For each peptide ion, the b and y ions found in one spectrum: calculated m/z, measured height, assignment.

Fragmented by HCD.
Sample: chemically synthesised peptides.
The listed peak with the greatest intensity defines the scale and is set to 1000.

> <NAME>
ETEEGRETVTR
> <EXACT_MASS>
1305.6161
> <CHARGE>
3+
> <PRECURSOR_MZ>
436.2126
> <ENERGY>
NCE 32
#Product m/z, Rel. Int., Ion
175.119, 356, y1
231.098, 61, b2
276.167, 174, y2
375.235, 143, y3
381.217, 55, y6 2+
409.728, 1000, y7 2+
474.249, 832, y8 2+
476.283, 118, y4
538.770, 717, y9 2+
589.294, 189, y10 2+
605.325, 101, y5

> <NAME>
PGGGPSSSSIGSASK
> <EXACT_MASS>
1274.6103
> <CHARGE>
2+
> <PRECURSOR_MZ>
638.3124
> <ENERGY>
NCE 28
#Product m/z, Rel. Int., Ion
147.113, 260, y1
155.081, 444, b2
212.103, 416, b3
234.145, 424, y2
269.124, 1000, b4
305.182, 211, y3
366.177, 135, b5
392.214, 175, y4
449.235, 665, y5
453.209, 163, b6
504.254, 393, y11 2+
532.765, 142, y12 2+
540.241, 155, b7
561.275, 167, y13 2+
562.320, 166, y6
589.786, 357, y14 2+
627.273, 94, b8
649.352, 256, y7
714.305, 96, b9
736.384, 416, y8
823.416, 372, y9
827.389, 183, b10
884.411, 57, b11
910.448, 181, y10
971.443, 74, b12
1007.500, 723, y11
1042.480, 109, b13
1064.522, 263, y12
1121.543, 398, y13
1129.512, 120, b14
1178.565, 616, y14

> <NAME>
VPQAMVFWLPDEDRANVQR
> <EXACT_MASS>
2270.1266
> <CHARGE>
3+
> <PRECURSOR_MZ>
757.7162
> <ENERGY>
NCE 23
#Product m/z, Rel. Int., Ion
175.119, 198, y1
197.128, 206, b2
396.224, 138, b4
494.252, 116, y8 2+
527.265, 242, b5
600.292, 180, y10 2+
626.333, 239, b6
656.834, 173, y11 2+
749.873, 619, y12 2+
773.401, 151, b7
823.408, 1000, y13 2+
858.454, 126, y7
872.942, 523, y14 2+
938.462, 537, y15 2+
959.481, 300, b8
973.981, 753, y16 2+
1038.010, 676, y17 2+
1072.565, 114, b9

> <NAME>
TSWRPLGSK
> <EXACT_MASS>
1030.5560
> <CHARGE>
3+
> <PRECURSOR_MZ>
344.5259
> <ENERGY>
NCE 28
#Product m/z, Rel. Int., Ion
147.113, 621, y1
189.087, 167, b2
234.145, 200, y2
251.155, 32, y5 2+
291.166, 276, y3
329.206, 161, y6 2+
404.250, 102, y4
422.245, 849, y7 2+
443.233, 20, b8 2+
465.761, 1000, y8 2+
501.303, 308, y5
531.267, 23, b4
657.404, 179, y6
843.484, 40, y7

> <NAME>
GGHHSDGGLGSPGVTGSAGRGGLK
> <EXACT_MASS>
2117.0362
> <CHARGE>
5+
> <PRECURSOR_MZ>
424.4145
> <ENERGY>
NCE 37
#Product m/z, Rel. Int., Ion
115.050, 51, b2
147.113, 578, y1
159.113, 38, y3 2+
195.088, 95, b4 2+
252.109, 190, b3
260.197, 80, y2
296.117, 38, b6 2+
317.218, 34, y3
324.628, 93, b7 2+
329.703, 141, y7 2+
353.139, 409, b8 2+
373.219, 409, y8 2+
374.240, 104, y4
386.219, 41, y13 3+
389.168, 257, b4
401.730, 698, y9 2+
409.681, 365, b9 2+
434.237, 55, y15 3+
438.191, 481, b10 2+
452.254, 949, y10 2+
476.200, 133, b5
481.707, 280, b11 2+
501.788, 37, y11 2+
530.299, 225, y12 2+
578.825, 42, y13 2+
587.362, 451, y6
591.227, 211, b6
648.248, 106, b7
658.399, 482, y7
705.270, 1000, b8
745.432, 493, y8
802.453, 751, y9
818.354, 227, b9
875.375, 289, b10
903.501, 393, y10
962.407, 137, b11

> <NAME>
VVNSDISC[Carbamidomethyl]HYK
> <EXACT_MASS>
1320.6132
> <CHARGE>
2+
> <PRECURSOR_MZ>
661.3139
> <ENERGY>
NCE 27
#Product m/z, Rel. Int., Ion
147.113, 90, y1
199.144, 487, b2
310.176, 95, y2
313.187, 176, b3
400.219, 30, b4
447.235, 75, y3
505.224, 62, y8 2+
515.246, 148, b5
562.245, 811, y9 2+
607.266, 113, y4
611.780, 411, y10 2+
628.330, 60, b6
694.298, 389, y5
807.382, 280, y6
922.409, 301, y7
1009.441, 460, y8
1012.452, 44, b9
1123.484, 1000, y9
1175.515, 33, b10

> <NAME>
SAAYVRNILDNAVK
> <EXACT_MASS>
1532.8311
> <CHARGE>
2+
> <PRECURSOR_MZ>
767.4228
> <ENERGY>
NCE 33
#Product m/z, Rel. Int., Ion
147.113, 735, y1
159.076, 306, b2
230.114, 289, b3
246.181, 522, y2
317.218, 152, y3
381.698, 23, b7 2+
393.177, 128, b4
431.261, 491, y4
438.240, 91, b8 2+
492.245, 60, b5
494.782, 76, b9 2+
546.288, 129, y5
552.296, 221, b10 2+
571.338, 9, y10 2+
609.317, 219, b11 2+
644.836, 502, b12 2+
648.346, 84, b6
652.870, 43, y11 2+
659.372, 87, y6
688.388, 60, y12 2+
694.370, 23, b13 2+
723.907, 20, y13 2+
762.389, 130, b7
772.456, 31, y7
875.473, 330, b8
886.499, 62, y8
988.557, 396, b9
1042.600, 57, y9
1103.584, 1000, b10
1141.669, 36, y10
1217.627, 284, b11
1288.664, 677, b12
1304.732, 25, y11
1375.769, 25, y12
1387.733, 351, b13

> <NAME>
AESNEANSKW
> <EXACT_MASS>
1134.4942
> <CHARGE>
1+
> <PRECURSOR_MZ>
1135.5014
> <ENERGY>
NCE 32
#Product m/z, Rel. Int., Ion
201.087, 231, b2
333.192, 653, y2
402.162, 594, b4
420.224, 359, y3
531.205, 1000, b5
534.267, 564, y4
602.242, 472, b6
605.304, 402, y5
734.347, 208, y6
803.317, 291, b8
935.422, 240, y8

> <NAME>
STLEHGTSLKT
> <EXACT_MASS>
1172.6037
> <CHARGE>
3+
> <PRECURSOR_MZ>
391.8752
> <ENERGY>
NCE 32
#Product m/z, Rel. Int., Ion
120.066, 1000, y1
189.087, 389, b2
248.160, 394, y2
372.206, 279, y7 2+
436.727, 100, y8 2+
448.277, 67, y4
493.269, 154, y9 2+
549.324, 55, y5
606.346, 290, y6
625.294, 348, b6
726.342, 92, b7
743.405, 194, y7
872.447, 41, y8

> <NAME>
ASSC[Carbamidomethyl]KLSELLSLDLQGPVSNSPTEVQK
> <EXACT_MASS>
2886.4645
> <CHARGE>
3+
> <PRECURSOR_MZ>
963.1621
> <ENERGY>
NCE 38
#Product m/z, Rel. Int., Ion
147.113, 290, y1
159.076, 129, b2
275.171, 394, y2
374.240, 390, y3
406.139, 122, b4
432.200, 45, b8 2+
488.742, 59, b9 2+
503.282, 204, y4
534.234, 228, b5
545.284, 26, b10 2+
604.330, 91, y5
647.318, 532, b6
701.383, 1000, y6
734.350, 233, b7
788.415, 426, y7
863.393, 516, b8
902.458, 182, y8
976.477, 454, b9
989.490, 521, y9
1088.558, 57, y10
1089.561, 164, b10
1176.593, 68, b11
1185.611, 182, y11
1242.632, 237, y12
1289.677, 29, b12
1370.691, 31, y13
1404.704, 63, b13

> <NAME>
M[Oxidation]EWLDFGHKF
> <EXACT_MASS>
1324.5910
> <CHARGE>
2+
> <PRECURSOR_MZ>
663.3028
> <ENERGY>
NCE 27
#Product m/z, Rel. Int., Ion
166.086, 814, y1
277.085, 571, b2
294.181, 466, y2
431.240, 97, y3
463.165, 778, b3
488.262, 252, y4
525.264, 218, y8 2+
576.249, 119, b4
580.763, 344, b9 2+
635.330, 614, y5
750.357, 868, y6
863.441, 758, y7
1049.520, 1000, y8
1160.519, 148, b9
1178.563, 150, y9

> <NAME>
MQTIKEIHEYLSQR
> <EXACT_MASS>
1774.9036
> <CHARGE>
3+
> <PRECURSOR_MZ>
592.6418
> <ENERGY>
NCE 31
#Product m/z, Rel. Int., Ion
175.119, 88, y1
260.106, 402, b2
303.178, 17, y2
361.154, 138, b3
390.210, 193, y3
466.733, 222, y7 2+
474.238, 31, b4
491.263, 81, b8 2+
503.294, 238, y4
523.275, 161, y8 2+
555.784, 129, b9 2+
587.796, 77, y9 2+
637.316, 88, b10 2+
651.844, 559, y10 2+
666.357, 502, y5
708.386, 252, y11 2+
731.376, 87, b6
758.910, 1000, y12 2+
795.400, 670, y6
822.939, 150, y13 2+
844.460, 77, b7
932.458, 351, y7
981.519, 9, b8
1045.542, 167, y8
1174.585, 162, y9
1302.680, 44, y10

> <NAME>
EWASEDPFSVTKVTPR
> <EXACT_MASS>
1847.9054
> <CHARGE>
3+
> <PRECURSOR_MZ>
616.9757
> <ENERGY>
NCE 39
#Product m/z, Rel. Int., Ion
175.119, 1000, y1
272.172, 290, y2
316.129, 270, b2
373.219, 244, y3
444.269, 186, y8 2+
472.288, 286, y4
517.803, 119, y9 2+
566.330, 913, y10 2+
600.383, 398, y5
623.843, 86, y11 2+
688.364, 83, y12 2+
701.430, 871, y6
731.880, 153, y13 2+
800.499, 380, y7
887.531, 934, y8
1034.599, 335, y9
1131.652, 521, y10

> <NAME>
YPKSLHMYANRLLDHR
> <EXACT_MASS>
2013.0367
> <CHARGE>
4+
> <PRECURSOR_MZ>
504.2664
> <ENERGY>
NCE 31
#Product m/z, Rel. Int., Ion
143.073, 8, y3 3+
175.119, 384, y1
261.123, 53, b2
270.648, 23, y4 2+
312.178, 1000, y2
327.190, 589, y5 2+
363.700, 141, b6 2+
429.221, 65, b7 2+
462.262, 13, y7 2+
475.910, 83, y11 3+
476.250, 66, b4
497.781, 84, y8 2+
513.605, 31, y12 3+
540.289, 52, y4
542.616, 107, y13 3+
568.296, 139, b14 3+
579.312, 284, y9 2+
585.314, 380, y14 3+
589.334, 19, b5
613.982, 16, b15 3+
617.665, 479, y15 3+
644.833, 294, y10 2+
653.373, 60, y5
713.362, 105, y11 2+
769.904, 45, y12 2+
813.420, 177, y13 2+
877.468, 22, y14 2+